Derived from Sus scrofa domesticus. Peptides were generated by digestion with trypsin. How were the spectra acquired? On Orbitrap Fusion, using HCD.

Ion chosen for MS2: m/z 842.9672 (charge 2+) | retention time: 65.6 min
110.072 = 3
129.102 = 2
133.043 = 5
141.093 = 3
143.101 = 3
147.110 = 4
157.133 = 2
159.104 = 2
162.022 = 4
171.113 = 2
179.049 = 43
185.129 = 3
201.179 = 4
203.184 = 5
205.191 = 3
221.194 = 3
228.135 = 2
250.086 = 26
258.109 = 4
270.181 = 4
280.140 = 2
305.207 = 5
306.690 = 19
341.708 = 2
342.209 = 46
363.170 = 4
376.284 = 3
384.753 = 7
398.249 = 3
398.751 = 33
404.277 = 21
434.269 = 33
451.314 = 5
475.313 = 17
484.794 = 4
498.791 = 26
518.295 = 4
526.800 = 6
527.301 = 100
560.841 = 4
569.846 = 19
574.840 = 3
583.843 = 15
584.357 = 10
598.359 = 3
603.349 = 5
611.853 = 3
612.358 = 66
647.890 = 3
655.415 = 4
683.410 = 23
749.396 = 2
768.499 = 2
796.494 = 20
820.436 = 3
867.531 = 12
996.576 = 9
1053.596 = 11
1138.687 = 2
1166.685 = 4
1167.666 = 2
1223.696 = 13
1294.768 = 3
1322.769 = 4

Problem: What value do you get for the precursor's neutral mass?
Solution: 1683.920 Da. Working: subtract the proton mass 1.00728 from the m/z, then multiply by 2.

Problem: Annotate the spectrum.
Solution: {"y1": 179.05, "y2": 250.09, "y3": 363.17, "b1": 404.28, "b2": 475.31, "b4": 683.41, "b5": 796.49, "b6": 867.53, "b7": 996.58, "b7^2": 498.79, "b8": 1053.60, "b8^2": 527.30, "b9": 1166.69, "b9^2": 583.84, "b10": 1223.70, "b10^2": 612.36, "b11": 1322.77, "b8-18^2": 518.30, "b9-18^2": 574.84, "b10-18^2": 603.35, "a1": 376.28, "a4": 655.42, "a5": 768.50, "a9": 1138.69, "a11": 1294.77, "internal AL-28": 157.13, "internal GL": 171.11, "internal AL": 185.13, "internal GLG": 228.14, "internal AEG": 258.11, "internal LGV": 270.18, "internal AHA": 280.14, "immonium H": 110.07, "immonium C(cam)": 133.04}

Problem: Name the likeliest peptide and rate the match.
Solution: [+304.2054]-VAHALAEGLGVIAC[+57.0215] [0.99]